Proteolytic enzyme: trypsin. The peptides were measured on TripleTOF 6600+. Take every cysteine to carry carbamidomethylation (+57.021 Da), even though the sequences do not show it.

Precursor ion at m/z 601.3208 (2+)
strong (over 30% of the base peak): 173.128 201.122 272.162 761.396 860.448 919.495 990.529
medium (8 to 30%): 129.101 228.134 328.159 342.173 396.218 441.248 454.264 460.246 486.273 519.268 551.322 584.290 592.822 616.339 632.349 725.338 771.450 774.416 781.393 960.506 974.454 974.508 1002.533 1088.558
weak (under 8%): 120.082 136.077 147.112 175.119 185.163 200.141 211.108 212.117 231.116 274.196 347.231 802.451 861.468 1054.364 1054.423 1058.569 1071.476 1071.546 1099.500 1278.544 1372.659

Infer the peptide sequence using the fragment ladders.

The precursor at m/z 601.3208, charge 2+, has a neutral mass of 1200.627 Da.

y ladder, read from the C-terminal end, beginning with water plus a proton (19.018):
y1 175.119: +156.101 = R
y? 519.268: +344.149 = residues not identified by this step
y? 632.349: +113.081 = L/I
y? 761.396: +129.047 = E
y? 974.508: +213.112 = a gap that fits G + R, or N + V (order open)
y? 1088.558: +114.050 = N
Intact peptide (MH+) less the final y ion: 113.08 = L/I

With a proton (1.007) as the starting point, the b ladder from the N-terminus reads:
b2 228.134: +227.127 = a gap that fits A + R, or L/I + N, or Q + V (order open)
b3 342.173: +114.039 = N
b4 441.248: +99.075 = V

Together the steps give LNNVEL<gap 344.149>R, with each open stretch written as its mass. Leu and Ile weigh the same, so both are written L.

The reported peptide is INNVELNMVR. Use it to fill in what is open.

344.149 = NMV (calculated 344.152)
Whole peptide: calculated 1200.628 Da, measured 1200.627.

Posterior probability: 99%
Peak assignments:
175.119,y1+
200.141,a2+
211.108,b2-NH3+
228.134,b2+
328.159,int NNV
342.173,b3+
441.248,b4+
519.268,y4+
632.349,y5+
761.396,y6+
974.508,y8+
1071.546,y9-NH3+
1088.558,y9+